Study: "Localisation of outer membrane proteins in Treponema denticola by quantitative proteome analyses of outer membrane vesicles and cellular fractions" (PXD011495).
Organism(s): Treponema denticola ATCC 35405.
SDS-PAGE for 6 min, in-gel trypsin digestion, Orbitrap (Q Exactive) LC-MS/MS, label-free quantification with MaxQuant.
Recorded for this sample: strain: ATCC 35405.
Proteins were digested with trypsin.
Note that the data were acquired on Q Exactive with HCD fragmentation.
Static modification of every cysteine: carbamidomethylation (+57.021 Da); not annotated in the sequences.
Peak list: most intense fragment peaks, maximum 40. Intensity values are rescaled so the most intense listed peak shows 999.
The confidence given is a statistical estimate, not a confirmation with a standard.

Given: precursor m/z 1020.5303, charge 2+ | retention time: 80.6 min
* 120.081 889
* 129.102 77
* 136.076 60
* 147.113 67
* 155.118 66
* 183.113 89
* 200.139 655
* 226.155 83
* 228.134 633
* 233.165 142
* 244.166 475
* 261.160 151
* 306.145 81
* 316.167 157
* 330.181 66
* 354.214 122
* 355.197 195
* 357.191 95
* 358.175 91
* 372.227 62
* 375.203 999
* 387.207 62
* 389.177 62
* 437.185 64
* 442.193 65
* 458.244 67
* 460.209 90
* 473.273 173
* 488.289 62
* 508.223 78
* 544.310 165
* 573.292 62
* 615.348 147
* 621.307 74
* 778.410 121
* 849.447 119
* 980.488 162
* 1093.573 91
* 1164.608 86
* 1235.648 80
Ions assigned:
mz,ion
120.081,imm F
129.102,y1-H2O+
136.076,imm Y
147.113,y1+
200.139,a2+
226.155,y2-H2O+
228.134,b2+
233.165,int. LF-CO
244.166,y2+
261.160,int. LF
306.145,int. AYA
316.167,int. AIM
354.214,y3-H2O+
355.197,y3-NH3+
357.191,b3-H2O+
358.175,b3-NH3+
372.227,y3+
375.203,b3+
387.207,int. AAIM
437.185,int. MAYA
473.273,y4+
488.289,b4+
544.310,y5+
615.348,y6+
778.410,y7+
849.447,y8+
980.488,y9+
1093.573,y10+
1164.608,y11+
1235.648,y12+
Best hit: NLFLSTEAAIMAYAATQPK
Confidence: secure
Lower-ranked matches: nothing close
Mods: none; Chemical formula: C92H146N22O28S; Calculated mass: 2039.0398 Da; Precursor error: +3.1 ppm; Share of listed intensity explained: 90%; Backbone bonds with an ion: 15 of 18; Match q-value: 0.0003; Protein: Uncharacterized protein (TDE_1327, Q73N29); Residues: 318-336; Species: Treponema denticola; Precursor neutral mass: 2039.046 Da; Order taken from the database: N1-L2, S5-E7